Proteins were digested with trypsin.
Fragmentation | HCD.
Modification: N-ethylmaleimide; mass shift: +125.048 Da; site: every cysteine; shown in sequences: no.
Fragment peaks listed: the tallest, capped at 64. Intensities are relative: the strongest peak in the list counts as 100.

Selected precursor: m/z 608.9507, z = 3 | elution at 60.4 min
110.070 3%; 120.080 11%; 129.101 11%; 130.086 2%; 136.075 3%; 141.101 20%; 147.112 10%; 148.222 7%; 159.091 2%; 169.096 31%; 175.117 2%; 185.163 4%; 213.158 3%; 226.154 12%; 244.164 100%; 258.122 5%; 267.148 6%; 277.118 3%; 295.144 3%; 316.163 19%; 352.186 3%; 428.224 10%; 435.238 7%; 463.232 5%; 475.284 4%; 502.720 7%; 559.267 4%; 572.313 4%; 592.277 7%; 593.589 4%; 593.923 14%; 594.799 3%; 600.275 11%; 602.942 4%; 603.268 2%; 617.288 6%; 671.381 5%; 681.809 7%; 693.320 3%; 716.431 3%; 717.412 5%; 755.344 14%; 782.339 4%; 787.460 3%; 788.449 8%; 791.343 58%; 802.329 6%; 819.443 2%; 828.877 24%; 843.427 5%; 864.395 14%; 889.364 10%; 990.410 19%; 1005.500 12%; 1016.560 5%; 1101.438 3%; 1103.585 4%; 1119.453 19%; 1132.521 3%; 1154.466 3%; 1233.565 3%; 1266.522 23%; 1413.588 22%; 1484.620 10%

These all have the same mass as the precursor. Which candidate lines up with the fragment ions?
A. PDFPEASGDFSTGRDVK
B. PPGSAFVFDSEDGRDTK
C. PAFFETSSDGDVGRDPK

PAFFETSSDGDVGRDPK, labeled C. For the b and y ions, the match counts are 2 for A, 2 for B and 19 for C.

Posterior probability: 0.99
Assignments: Imm-F at 120.080 | y1-H2O at 129.101 | y1-NH3 at 130.086 | a2 at 141.101 | y1 at 147.112 | b2 at 169.096 | y2-H2O at 226.154 | y2 at 244.164 | internal FF-CO at 267.148 | internal FE at 277.118 | internal FF at 295.144 | b3 at 316.163 | internal DVGR at 428.224 | a4 at 435.238 | b4 at 463.232 | y5 at 572.313 | b5 at 592.277 | prec-H2O+++ at 602.942 | prec-NH3+++ at 603.268 | y12++ at 617.288 | y6 at 671.381 | y13++ at 681.809 | b6 at 693.320 | y14++ at 755.344 | b15-H2O++ at 782.339 | b15++ at 791.343 | y15++ at 828.877 | y8 at 843.427 | y16++ at 864.395 | y11 at 1132.521 | b11 at 1154.466 | y12 at 1233.565